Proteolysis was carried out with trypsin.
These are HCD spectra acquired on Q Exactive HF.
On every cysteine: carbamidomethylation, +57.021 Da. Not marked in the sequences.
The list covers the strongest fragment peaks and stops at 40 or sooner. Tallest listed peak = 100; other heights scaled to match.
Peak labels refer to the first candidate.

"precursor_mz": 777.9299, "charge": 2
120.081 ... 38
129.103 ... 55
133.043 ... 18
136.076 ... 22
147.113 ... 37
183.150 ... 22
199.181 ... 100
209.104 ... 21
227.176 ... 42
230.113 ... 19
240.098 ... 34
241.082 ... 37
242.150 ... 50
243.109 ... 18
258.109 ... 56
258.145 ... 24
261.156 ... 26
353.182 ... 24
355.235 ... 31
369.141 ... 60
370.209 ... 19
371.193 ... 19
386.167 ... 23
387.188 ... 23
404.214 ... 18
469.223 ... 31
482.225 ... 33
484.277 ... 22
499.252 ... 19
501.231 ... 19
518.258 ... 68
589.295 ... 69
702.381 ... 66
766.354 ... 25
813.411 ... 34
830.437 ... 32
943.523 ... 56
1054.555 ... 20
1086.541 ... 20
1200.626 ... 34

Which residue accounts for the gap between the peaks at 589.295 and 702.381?
Between the peaks lies a gap of 113.086, matching leucine or isoleucine (L/I), for which the residue mass is 113.084.

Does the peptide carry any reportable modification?
No, none.

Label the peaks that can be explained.
129.10 (y1-H2O) | 147.11 (y1) | 199.18 (a2) | 227.18 (b2) | 230.11 (internal QE-CO) | 240.10 (internal QE-H2O) | 242.15 (internal LQ) | 243.11 (internal NQ) | 258.11 (internal QE) | 258.15 (y2-H2O) | 353.18 (internal LQE-H2O) | 355.24 (b3) | 370.21 (internal QLQ) | 371.19 (internal LQE) | 386.17 (internal QEQ) | 387.19 (y3-NH3) | 404.21 (y3) | 484.28 (b4) | 499.25 (internal LQEQ) | 501.23 (y4-NH3) | 518.26 (y4) | 589.30 (y5) | 702.38 (y6) | 813.41 (y7-NH3) | 830.44 (y7) | 943.52 (y8) | 1054.56 (y9-NH3) | 1200.63 (y10)

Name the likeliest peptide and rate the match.
ILQEQLQLANQEK, 0.99

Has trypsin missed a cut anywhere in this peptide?
None present.

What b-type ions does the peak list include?
b2, b3 and b4.

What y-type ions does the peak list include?
y1, y3, y4, y5, y6, y7, y8 and y10.